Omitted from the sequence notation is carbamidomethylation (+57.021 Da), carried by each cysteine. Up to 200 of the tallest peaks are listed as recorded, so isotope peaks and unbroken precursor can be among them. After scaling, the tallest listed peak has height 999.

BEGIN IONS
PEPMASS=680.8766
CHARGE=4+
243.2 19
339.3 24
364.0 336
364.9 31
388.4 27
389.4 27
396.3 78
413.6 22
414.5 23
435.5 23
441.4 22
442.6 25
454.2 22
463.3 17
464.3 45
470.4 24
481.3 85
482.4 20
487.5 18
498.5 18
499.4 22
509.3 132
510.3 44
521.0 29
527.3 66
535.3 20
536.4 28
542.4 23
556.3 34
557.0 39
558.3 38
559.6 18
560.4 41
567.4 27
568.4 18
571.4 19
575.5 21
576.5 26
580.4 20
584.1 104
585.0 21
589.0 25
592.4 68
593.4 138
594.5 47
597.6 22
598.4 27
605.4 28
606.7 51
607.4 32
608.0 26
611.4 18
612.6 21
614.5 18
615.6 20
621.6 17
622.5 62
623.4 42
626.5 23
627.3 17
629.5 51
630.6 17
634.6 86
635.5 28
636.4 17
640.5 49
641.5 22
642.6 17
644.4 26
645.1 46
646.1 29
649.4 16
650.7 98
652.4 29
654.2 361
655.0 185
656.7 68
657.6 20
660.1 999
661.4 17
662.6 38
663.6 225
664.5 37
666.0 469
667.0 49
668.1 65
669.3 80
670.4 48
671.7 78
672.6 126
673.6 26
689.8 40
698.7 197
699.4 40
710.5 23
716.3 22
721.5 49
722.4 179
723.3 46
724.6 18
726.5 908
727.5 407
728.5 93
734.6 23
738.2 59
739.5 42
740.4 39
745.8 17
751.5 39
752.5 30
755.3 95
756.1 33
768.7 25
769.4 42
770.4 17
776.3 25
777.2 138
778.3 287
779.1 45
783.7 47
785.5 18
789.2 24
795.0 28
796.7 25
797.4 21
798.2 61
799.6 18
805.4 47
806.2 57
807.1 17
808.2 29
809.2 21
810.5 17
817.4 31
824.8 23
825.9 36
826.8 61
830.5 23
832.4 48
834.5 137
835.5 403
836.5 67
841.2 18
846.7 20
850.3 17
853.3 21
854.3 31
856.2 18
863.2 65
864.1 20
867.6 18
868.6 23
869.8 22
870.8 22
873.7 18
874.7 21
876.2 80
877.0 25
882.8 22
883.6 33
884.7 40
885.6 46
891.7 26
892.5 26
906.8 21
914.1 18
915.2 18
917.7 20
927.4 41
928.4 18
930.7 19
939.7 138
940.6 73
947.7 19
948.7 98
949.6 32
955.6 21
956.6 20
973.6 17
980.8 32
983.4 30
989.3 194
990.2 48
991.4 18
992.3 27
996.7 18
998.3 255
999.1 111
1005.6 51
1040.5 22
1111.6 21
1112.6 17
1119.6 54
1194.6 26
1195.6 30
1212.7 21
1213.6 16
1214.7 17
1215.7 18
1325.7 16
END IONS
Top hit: LIADNLVEDGATIQTGIGNVPAAVLQK (prob. 99%)
Formula: C119H202N32O40
Precursor error: +0.6 ppm
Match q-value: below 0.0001
Order not shown by the fragments: L1-N5, L6-V7, D9-G10, G16-N19, P21-A22, A23-K27
Interpreted peaks:
y7^2	364.0
b5-H2O	509.3
b5	527.3
y5	558.3
y12^2	584.1
y13^2	634.6
b13-H2O^2	654.2
b13^2	663.6
y14^2	698.7
b7-NH3	722.4
b7-NH3 M+1	723.3
y7	726.5
b7	739.5
y15^2	755.3
b15^2	778.3
b8	868.6
y9 or b19-H2O^2	939.7
b19^2	948.7
b20-H2O^2	989.3
b20^2	998.3
b10	1040.5
b11	1111.6
b11 M+1	1112.6

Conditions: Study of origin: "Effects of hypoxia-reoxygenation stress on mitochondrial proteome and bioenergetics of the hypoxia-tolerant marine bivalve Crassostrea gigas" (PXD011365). The analysed material came from Magallana gigas. Conditions of this sample: material: gill mitochondria; extract: phosphoprotein-enriched mitochondrial proteins. The peptides come from proteins digested with trypsin. Fragment tolerance: 0.5 m/z.